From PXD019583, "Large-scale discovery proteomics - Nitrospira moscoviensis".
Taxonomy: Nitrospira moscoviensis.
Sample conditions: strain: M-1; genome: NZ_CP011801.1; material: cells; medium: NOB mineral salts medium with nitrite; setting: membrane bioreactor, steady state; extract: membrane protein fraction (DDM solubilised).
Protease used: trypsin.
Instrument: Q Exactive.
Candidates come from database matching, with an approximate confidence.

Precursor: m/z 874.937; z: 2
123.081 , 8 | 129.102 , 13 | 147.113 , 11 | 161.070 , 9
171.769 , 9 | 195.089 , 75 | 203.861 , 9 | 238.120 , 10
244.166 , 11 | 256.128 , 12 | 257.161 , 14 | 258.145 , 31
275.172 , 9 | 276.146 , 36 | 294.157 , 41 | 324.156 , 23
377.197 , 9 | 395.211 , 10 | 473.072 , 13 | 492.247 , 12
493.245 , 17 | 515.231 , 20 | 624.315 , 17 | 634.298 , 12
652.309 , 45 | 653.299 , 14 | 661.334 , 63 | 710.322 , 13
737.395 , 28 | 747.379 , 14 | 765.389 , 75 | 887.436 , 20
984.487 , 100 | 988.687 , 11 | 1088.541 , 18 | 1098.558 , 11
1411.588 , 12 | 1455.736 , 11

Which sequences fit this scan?
* HGVTQELPPEPASMQK [99%]

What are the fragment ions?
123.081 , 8 ? | 129.102 , 13 y(1)-H2O | 147.113 , 11 y(1) | 161.070 , 9 ?
171.769 , 9 ? | 195.089 , 75 b(2) | 203.861 , 9 ? | 238.120 , 10 internal PAS-H2O
244.166 , 11 ? | 256.128 , 12 internal PAS | 257.161 , 14 y(2)-H2O | 258.145 , 31 y(2)-NH3
275.172 , 9 y(2) | 276.146 , 36 b(3)-H2O | 294.157 , 41 b(3) | 324.156 , 23 internal PPE
377.197 , 9 b(4)-H2O | 395.211 , 10 b(4) | 473.072 , 13 ? | 492.247 , 12 internal PPEPA
493.245 , 17 y(4) | 515.231 , 20 internal PASMQ | 624.315 , 17 a(6) | 634.298 , 12 b(6)-H2O
652.309 , 45 b(6) | 653.299 , 14 ? | 661.334 , 63 y(6) | 710.322 , 13 ?
737.395 , 28 a(7) | 747.379 , 14 b(7)-H2O | 765.389 , 75 b(7) | 887.436 , 20 y(8)
984.487 , 100 y(9) | 988.687 , 11 ? | 1088.541 , 18 b(10) | 1098.558 , 11 ?
1411.588 , 12 ? | 1455.736 , 11 y(13)

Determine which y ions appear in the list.
y1, y2, y4, y6, y8, y9 and y13.